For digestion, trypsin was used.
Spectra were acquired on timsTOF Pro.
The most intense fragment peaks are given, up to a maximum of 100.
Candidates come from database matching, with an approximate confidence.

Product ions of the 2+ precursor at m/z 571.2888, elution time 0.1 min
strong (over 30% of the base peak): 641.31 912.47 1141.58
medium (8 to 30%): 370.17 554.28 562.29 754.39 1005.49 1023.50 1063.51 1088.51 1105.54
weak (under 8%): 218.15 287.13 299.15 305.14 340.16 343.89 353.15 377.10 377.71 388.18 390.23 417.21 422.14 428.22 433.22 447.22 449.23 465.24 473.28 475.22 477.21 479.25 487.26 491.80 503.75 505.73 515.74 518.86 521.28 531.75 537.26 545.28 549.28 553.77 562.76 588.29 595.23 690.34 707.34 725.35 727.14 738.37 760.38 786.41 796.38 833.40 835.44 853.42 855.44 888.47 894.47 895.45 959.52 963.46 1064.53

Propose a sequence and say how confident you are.
TQGTLSHANGR - almost certain

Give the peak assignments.
287.13 b3, 370.17 b4-H2O, 377.71 y7++, 388.18 b4, 417.21 y4, 428.22 y8++, 447.22 b9-NH3++, 475.22 b10-H2O++, 537.26 y5-NH3, 554.28 y5, 562.29 p-H2O++, 588.29 b6, 641.31 y6, 707.34 b7-H2O, 725.35 b7, 754.39 y7, 796.38 b8, 855.44 y8, 894.47 y9-H2O, 895.45 y9-NH3, 912.47 y9, 1023.50 y10-NH3